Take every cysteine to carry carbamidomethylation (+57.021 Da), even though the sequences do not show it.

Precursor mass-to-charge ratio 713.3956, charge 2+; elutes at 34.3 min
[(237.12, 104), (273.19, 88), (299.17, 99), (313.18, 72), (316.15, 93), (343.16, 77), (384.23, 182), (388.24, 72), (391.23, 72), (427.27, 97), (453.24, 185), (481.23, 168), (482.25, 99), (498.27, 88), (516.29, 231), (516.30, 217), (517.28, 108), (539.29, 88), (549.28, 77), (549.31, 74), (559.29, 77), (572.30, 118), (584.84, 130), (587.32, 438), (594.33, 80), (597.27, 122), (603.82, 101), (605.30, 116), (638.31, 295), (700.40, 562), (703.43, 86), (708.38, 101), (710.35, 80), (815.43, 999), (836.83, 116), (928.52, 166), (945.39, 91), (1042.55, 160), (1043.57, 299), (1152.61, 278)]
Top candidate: ALAQNLDLAQAAAR
Probability: 99%
Modified residues: none
Monoisotopic mass: 1424.7736 Da
Bonds covered: 7 of 13
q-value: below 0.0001
Organism: Caulobacter vibrioides
Precursor neutral mass: 1424.777 Da
Assigned peaks:
815.43 → y8
700.40 → y7
587.32 → y6
1152.61 → y11-18
516.29 → y5
384.23 → b4
481.23 → b5-17
928.52 → y9
1042.55 → y10
708.38 → b7-18
498.27 → b5
594.33 → b6-17
343.16 → int NLD
388.24 → y4

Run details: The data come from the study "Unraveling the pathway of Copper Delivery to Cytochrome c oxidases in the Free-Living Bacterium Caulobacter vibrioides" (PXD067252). The analysed material came from Caulobacter vibrioides NA1000. Sample details: strain: NA1000; material: whole cells. Protein digestion was performed with trypsin. Mass spectrometer used: timsTOF Pro.